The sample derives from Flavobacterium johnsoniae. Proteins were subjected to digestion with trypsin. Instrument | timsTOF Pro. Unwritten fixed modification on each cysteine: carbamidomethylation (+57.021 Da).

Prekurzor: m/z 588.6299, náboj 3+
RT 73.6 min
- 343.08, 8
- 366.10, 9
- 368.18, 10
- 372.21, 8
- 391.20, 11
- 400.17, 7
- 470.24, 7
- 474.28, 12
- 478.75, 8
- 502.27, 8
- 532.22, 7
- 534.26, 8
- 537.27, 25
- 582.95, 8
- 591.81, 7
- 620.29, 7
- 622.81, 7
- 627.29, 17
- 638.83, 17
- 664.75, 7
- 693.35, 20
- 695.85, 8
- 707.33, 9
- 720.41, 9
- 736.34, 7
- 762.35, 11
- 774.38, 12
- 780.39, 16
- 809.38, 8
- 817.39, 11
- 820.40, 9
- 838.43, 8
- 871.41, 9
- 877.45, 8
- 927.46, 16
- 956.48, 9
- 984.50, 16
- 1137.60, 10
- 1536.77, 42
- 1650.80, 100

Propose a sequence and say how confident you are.
INFDHPLFSGVFENK
Confidence: 0.99
Alternatives: -

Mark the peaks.
mz,ion
537.27,y4+
693.35,y6+
780.39,y7+
927.46,y8+
1137.60,y10+
1536.77,y13+
1650.80,y14+
627.29,b5+
984.50,b8+
809.38,b14++
817.39,y14-NH3++
707.33,b6-NH3+
820.40,b7-NH3+
582.95,precursor-NH3+++
391.20,internal FSGV
400.17,internal FDH
502.27,internal PLFSG

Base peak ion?
The m/z 1650.80 peak is y14+, meaning the last 14 residues (NFDHPLFSGVFENK), charge 1+.